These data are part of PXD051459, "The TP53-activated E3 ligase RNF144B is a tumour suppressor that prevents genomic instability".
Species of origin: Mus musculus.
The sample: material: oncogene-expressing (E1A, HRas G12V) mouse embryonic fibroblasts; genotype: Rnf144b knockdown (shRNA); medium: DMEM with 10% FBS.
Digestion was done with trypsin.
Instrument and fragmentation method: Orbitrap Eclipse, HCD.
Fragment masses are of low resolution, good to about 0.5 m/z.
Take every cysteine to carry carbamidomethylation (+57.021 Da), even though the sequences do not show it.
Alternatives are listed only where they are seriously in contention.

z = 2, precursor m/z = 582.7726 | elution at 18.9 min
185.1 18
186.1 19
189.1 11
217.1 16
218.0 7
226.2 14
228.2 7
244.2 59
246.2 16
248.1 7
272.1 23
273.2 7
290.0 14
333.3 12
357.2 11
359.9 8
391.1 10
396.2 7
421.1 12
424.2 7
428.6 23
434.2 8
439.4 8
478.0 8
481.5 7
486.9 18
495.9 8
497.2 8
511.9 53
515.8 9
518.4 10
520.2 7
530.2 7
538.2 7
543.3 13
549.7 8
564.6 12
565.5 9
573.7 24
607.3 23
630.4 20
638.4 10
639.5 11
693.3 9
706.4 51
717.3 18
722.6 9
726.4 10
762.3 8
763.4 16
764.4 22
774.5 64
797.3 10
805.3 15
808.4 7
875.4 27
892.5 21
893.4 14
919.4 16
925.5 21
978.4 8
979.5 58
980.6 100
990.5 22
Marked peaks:
y8: 774.5
y2: 244.2
y9: 875.4
prec-H2O²⁺: 573.7
b3-H2O: 272.1
y10: 990.5
y6: 630.4
y7: 717.3
y2-H2O: 226.2
b3: 290.0
y5: 543.3
y3: 357.2
b4: 391.1
y10²⁺: 495.9
b9: 808.4
Peptide candidates:
  SSDTGSSN(+0.98)ALPK [very high]
PTMs: deamidation on N8
Precursor mass error: +0.0 ppm
Matched intensity: 30%
Cleavages seen: 8 of 11
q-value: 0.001
From protein: Swi5-dependent recombination DNA repair protein 1 homolog (Sfr1, Q8BP27)
Position in protein: 203-214
Protein's organism: Mus musculus